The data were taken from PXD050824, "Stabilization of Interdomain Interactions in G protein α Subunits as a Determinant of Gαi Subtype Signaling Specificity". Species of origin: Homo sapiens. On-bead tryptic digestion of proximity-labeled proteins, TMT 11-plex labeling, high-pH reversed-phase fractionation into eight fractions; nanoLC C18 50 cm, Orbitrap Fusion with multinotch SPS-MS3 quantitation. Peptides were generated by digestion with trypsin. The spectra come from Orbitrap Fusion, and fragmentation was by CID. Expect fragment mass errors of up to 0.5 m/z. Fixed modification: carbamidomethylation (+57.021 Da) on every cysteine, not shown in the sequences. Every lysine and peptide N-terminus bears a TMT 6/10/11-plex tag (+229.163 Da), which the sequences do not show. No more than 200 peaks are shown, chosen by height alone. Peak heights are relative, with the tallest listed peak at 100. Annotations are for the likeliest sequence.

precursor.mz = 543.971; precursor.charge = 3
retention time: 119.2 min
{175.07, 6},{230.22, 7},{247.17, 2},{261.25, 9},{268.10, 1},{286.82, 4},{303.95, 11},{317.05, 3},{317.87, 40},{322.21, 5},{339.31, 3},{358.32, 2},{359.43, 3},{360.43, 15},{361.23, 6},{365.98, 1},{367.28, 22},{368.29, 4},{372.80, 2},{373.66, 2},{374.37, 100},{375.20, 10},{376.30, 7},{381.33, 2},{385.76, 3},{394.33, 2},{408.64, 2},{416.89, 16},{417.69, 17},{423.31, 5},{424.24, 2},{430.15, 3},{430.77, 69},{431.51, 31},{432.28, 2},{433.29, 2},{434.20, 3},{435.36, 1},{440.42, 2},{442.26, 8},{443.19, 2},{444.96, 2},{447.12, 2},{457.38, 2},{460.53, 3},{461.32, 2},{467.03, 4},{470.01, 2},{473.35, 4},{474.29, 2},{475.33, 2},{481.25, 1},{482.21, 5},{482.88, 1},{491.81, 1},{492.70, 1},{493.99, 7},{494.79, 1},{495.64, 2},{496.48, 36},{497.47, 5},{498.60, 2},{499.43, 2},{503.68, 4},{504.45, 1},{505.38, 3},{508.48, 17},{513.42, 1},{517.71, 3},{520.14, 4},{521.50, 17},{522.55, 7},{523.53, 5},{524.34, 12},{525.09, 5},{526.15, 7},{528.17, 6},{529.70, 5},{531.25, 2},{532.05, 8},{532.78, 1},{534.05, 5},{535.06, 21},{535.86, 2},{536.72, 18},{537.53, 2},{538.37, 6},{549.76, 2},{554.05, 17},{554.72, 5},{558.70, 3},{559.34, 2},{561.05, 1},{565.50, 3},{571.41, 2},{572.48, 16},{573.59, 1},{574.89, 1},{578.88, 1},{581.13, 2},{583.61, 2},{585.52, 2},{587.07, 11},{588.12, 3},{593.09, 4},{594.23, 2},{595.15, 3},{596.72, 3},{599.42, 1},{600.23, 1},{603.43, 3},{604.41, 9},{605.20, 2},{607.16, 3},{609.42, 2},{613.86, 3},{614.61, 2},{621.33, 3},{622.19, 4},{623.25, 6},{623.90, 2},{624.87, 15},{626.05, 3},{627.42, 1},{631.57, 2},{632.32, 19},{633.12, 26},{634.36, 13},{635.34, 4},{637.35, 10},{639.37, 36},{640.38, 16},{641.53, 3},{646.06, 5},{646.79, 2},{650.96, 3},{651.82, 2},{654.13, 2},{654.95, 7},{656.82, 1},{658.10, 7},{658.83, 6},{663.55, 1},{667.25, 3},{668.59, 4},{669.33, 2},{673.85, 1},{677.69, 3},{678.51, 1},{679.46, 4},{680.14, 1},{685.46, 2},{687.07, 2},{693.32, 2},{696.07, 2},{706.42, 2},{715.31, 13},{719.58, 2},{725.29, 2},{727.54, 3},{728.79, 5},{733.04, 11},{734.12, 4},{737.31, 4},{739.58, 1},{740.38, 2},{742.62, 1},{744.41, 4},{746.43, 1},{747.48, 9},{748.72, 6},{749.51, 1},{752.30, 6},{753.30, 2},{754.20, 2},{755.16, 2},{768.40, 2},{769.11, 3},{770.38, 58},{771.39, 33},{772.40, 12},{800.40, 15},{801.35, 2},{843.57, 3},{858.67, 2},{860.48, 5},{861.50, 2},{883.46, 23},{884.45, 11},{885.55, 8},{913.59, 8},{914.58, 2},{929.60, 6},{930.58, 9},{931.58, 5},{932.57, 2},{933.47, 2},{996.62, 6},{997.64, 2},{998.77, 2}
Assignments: 175.07 y1 +R; 322.21 y2 +F; 423.31 y3 +T; 524.34 y4 +T; 639.37 y5 +D; 770.38 y6 +M; 883.46 y7 +L; 996.62 y8 +L; 632.32 y11(2+) +PGL; 367.28 b1 +H; 261.25 b3(2+) +PG; 317.87 b4(2+) +L; 747.48 b5 +L; 374.37 b5(2+); 430.77 b6(2+) +L; 496.48 b7(2+) +M; 554.05 b8(2+) +D; 604.41 b9(2+) +T; 339.31 a1; 368.29 b1 M+1; 424.24 y3 M+1; 640.38 y5 M+1; 771.39 y6 M+1; 884.45 y7 M+1; 997.64 y8 M+1
Peptide: HPGLLLMDTTFR
Confidence in the match: almost certain
Modified residues: only the fixed ones; Molecular formula: C71[13C]4H121N18[15N]O19S; Calculated monoisotopic mass: 1628.8911 Da; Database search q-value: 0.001; Source protein: Pyruvate carboxylase, mitochondrial (PC, P11498); Peptide ends: one end was not made by the enzyme; Order not shown by the fragments: P2-G3